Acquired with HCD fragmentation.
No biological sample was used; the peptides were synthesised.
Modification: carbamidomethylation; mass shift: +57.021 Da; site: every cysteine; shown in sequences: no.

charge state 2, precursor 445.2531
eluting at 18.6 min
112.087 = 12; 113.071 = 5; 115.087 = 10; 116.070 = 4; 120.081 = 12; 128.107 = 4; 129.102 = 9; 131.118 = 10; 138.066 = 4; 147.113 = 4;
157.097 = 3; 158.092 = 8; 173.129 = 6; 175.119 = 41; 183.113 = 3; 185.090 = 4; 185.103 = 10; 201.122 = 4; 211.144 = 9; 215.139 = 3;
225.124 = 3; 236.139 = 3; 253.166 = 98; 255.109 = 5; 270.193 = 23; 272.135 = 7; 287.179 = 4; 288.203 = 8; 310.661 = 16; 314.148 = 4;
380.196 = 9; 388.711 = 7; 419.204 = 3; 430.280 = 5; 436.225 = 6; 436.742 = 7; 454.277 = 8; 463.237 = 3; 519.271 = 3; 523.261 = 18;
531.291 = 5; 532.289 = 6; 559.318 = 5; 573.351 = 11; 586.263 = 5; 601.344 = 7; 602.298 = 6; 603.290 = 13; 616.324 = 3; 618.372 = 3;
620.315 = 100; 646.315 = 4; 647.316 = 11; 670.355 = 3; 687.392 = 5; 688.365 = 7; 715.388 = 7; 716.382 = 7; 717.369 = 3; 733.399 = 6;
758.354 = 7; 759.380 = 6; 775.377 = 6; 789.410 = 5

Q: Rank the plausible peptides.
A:
1. LRPSFNR 0.99

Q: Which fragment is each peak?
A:
mz,ion
112.09,R-NH3 immonium
120.08,F immonium
158.09,y1-NH3+
175.12,y1+
253.17,b2-NH3+
270.19,b2+
272.14,y2-NH3+
310.66,y5++
380.20,y6-NH3++
388.71,y6++
419.20,y3-NH3+
436.74,p-NH3++
454.28,b4+
523.26,y4+
573.35,a5+
601.34,b5+
602.30,y5-H2O+
603.29,y5-NH3+
620.32,y5+
687.39,a6+
715.39,b6+